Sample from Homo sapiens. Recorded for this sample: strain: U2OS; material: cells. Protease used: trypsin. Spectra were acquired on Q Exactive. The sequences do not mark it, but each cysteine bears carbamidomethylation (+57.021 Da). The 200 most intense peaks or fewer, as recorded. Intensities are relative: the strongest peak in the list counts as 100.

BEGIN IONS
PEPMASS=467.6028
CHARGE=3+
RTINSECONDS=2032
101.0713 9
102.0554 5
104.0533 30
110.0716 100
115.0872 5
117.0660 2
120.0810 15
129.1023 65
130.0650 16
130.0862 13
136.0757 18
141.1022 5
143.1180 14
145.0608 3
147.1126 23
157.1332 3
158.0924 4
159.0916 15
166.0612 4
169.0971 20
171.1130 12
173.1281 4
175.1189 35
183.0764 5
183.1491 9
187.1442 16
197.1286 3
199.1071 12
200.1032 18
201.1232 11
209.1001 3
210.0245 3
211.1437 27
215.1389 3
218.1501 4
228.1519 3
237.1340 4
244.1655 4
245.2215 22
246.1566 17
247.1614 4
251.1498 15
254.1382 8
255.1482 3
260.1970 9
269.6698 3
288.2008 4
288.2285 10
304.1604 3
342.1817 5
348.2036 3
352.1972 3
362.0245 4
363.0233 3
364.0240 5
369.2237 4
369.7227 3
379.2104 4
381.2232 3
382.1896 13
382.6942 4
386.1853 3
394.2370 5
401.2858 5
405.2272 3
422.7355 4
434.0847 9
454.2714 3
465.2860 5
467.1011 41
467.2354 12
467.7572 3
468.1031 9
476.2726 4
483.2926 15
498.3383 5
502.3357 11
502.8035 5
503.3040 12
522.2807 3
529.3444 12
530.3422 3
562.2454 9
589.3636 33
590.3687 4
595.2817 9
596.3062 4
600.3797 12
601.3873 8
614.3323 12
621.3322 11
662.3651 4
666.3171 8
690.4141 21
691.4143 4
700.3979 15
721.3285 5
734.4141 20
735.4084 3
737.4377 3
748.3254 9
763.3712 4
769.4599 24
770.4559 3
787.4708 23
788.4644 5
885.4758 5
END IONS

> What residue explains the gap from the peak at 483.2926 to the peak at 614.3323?
The observed gap, 131.0397, agrees with the residue mass of methionine (M), 131.0405.

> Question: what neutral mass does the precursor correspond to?
Taking the proton mass 1.00728 off the m/z and then multiplying by 3 gives 1399.787 Da.

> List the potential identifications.
GSKPLMPTSTILR (0.99)

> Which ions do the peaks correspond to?
ion	m/z
y1	175.12
y2	288.20
y3	401.29
y4	502.34
y5	589.36
y6	690.41
y7	787.47
y7++	394.24
b2	145.06
b5	483.29
b6	614.33
y1-NH3	158.09
y7-H2O	769.46
b3-H2O	255.15
b4-H2O	352.20
b5-H2O	465.29
a2	117.07
internal PLM	342.18
imm M	104.05
y5 M+1	590.37
y6 M+1	691.41